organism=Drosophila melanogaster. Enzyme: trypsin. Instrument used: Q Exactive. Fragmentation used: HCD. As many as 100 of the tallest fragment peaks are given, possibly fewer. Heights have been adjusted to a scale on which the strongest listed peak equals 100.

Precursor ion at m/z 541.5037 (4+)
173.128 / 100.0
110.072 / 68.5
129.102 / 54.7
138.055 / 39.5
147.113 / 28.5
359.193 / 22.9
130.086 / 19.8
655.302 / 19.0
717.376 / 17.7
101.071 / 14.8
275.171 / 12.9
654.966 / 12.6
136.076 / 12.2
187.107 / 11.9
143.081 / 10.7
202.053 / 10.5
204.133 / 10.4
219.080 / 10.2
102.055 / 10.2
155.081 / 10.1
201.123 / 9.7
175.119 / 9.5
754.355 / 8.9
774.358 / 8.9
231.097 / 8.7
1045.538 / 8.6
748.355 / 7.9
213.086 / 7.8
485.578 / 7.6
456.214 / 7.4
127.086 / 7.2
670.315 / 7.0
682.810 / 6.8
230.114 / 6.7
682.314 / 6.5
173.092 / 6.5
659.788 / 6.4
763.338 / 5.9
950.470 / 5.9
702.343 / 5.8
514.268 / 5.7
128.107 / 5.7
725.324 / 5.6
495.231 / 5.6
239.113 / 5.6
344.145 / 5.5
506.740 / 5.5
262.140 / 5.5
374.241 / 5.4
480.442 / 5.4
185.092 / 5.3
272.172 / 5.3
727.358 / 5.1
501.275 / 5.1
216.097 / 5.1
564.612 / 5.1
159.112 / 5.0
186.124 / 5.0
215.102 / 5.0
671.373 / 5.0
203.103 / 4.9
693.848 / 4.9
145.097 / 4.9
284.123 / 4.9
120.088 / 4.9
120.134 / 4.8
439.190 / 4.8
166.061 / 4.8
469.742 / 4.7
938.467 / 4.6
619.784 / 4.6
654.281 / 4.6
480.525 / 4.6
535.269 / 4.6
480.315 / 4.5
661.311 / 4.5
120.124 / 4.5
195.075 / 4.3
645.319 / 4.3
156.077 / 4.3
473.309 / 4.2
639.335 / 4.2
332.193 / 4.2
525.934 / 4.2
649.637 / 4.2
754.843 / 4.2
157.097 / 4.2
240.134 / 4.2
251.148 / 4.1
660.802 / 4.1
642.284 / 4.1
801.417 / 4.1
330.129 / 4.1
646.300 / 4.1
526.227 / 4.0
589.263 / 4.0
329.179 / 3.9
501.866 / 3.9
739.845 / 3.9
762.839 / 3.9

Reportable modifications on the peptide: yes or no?
Nope.

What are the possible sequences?
  SITEAHSQAPETHESAQPDK | 0.99

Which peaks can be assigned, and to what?
173.128: a2, 110.072: imm(H), 129.102: y1-18, 147.113: y1, 359.193: y3, 130.086: y1-17, 655.302: y12^2+, 101.071: imm(Q), 654.966: y18^3+, 102.055: imm(E), 201.123: b2, 774.358: y7, 456.214: y8^2+, 763.338: y14^2+ iso1, 506.740: y9^2+, 262.140: y2, 439.190: int(TEAH), 619.784: y11^2+, 645.319: y6, 646.300: y12-18^2+, 762.839: y14^2+

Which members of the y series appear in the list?
y1, y2, y3, y6, y7, y8, y9, y11, y12, y14 and y18.

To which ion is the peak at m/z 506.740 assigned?
m/z 506.740, ion y9^2+, the last 9 residues (THESAQPDK), charge 2+.